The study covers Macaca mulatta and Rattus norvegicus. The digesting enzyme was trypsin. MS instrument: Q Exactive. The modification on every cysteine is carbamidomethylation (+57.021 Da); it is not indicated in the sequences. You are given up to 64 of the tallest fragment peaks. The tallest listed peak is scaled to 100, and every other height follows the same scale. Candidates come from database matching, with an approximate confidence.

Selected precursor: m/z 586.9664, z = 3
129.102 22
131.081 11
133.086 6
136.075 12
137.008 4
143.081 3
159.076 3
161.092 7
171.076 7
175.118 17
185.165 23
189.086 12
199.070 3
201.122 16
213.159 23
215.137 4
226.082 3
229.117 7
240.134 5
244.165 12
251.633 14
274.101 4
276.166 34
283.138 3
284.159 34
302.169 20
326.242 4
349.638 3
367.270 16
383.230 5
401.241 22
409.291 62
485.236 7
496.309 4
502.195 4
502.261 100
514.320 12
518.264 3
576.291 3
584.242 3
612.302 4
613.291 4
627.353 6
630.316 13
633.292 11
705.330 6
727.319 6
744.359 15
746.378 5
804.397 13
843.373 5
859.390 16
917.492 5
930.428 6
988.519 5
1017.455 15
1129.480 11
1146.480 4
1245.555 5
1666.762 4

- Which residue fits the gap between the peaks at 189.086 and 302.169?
  Spacing 113.083 -> leucine or isoleucine (L/I), residue mass 113.084.

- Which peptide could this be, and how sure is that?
  1. TSLVIVESADNQPETR	99%

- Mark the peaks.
  131.081 int. SA-CO | 159.076 int. SA | 161.092 a2 | 171.076 b2-H2O | 175.118 y1 | 185.165 int. LV-CO | 189.086 b2 | 201.122 int. SL | 213.159 int. LV | 229.117 int. VE | 251.633 y4²⁺ | 274.101 int. SAD | 276.166 y2 | 284.159 b3-H2O | 302.169 b3 | 326.242 int. LVI | 383.230 b4-H2O | 401.241 b4 | 485.236 y4-NH3 | 496.309 b5-H2O | 502.261 y4 | 514.320 b5 | 612.302 y5-H2O | 613.291 y5-NH3 | 630.316 y5 | 744.359 y6 | 859.390 y7 | 930.428 y8 | 1017.455 y9 | 1129.480 y10-NH3 | 1146.480 y10 | 1245.555 y11

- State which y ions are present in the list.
  y1, y2, y4, y5, y6, y7, y8, y9, y10 and y11.

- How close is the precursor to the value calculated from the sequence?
  m/z calculated: 586.9671. Resulting error: -1.2 ppm.

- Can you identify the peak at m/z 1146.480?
  At m/z 1146.480 the ion is y10, which denotes the last 10 residues (ESADNQPETR), charge 1+.